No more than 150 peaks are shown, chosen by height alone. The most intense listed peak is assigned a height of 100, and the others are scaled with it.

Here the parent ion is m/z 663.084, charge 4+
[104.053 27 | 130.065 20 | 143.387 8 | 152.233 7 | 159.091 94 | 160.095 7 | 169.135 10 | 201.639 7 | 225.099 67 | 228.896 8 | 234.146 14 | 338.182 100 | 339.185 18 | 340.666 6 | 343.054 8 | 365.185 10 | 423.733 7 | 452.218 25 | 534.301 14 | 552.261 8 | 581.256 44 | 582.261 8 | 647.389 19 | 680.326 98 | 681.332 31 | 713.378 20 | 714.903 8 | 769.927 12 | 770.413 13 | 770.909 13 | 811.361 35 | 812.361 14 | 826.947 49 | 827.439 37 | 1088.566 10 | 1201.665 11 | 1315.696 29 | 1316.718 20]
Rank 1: SHLPVIIDPSHATGINWMVESMSK (almost certain, 99%)
Modifications: none
Formula: C117H185N31O35S2
Monoisotopic mass: 2648.3091 Da
Source protein: 3-deoxy-7-phosphoheptulonate synthase (aroF, A0A4P9C9W5)
Species: Eubacterium maltosivorans
Observed mass: 2648.307 Da
Order not fixed by the main ion series: S1-H2, P4-V5, I7-G14, S23-K24
Peaks accounted for: 234.146 = y_2+, 365.185 = y_3+, 452.218 = y_4+, 581.256 = y_5+, 680.326 = y_6+, 340.666 = y_6++, 811.361 = y_7+, 225.099 = b_2+, 338.182 = b_3+, 534.301 = b_5+, 647.389 = b_6+, 713.378 = b_14++, 769.927 = b_15++, 826.947 = b_16++, 104.053 = immonium M, 159.091 = immonium W, 160.095 = immonium W M+1, 339.185 = b_3+ M+1, 582.261 = y_5+ M+1, 681.332 = y_6+ M+1, 812.361 = y_7+ M+1

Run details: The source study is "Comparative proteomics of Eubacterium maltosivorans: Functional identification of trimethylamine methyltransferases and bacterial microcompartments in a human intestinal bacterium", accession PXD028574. Organism(s): Eubacterium maltosivorans. Sample details: material: cells; medium: basal medium with 2.5 g/L peptone and 2.5 g/L yeast extract; treatment: carnitine; dose: 20 mM; time: late exponential phase. The enzyme used for digestion was trypsin. Fragmentation was carried out by HCD, with Orbitrap Exploris 480 as the instrument.